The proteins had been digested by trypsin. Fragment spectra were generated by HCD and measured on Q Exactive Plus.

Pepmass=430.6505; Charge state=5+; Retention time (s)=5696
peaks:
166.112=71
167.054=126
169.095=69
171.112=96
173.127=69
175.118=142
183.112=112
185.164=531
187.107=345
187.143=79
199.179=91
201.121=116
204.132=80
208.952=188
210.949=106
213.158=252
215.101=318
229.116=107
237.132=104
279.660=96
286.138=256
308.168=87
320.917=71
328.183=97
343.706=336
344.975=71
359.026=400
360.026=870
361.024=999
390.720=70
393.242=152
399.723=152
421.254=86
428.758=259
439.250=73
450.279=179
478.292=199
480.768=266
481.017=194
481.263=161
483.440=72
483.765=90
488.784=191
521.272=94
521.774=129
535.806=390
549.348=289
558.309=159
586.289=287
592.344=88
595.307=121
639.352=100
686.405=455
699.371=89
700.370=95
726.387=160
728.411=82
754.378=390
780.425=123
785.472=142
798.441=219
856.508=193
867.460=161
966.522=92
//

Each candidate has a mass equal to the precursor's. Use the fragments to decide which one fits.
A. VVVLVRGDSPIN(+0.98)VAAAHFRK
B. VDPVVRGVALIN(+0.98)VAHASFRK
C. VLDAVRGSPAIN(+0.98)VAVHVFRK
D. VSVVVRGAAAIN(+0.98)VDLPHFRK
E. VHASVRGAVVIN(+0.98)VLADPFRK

It's C: VLDAVRGSPAIN(+0.98)VAVHVFRK. Compare the matched b and y ions: 1 for A, 2 for B, 17 for C, 2 for D and 6 for E.

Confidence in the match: 0.99
Peaks accounted for: 450.279 = y3, 549.348 = y4, 686.405 = y5, 343.706 = y5++, 785.472 = y6, 393.242 = y6++, 856.508 = y7, 428.758 = y7++, 478.292 = y8++, 535.806 = y9++, 592.344 = y10++, 213.158 = b2, 328.183 = b3, 798.441 = b8, 399.723 = b8++, 966.522 = b10, 483.765 = b10++, 780.425 = b8-H2O, 390.720 = b8-H2O++, 185.164 = a2, 286.138 = internal DAV, 308.168 = internal AVH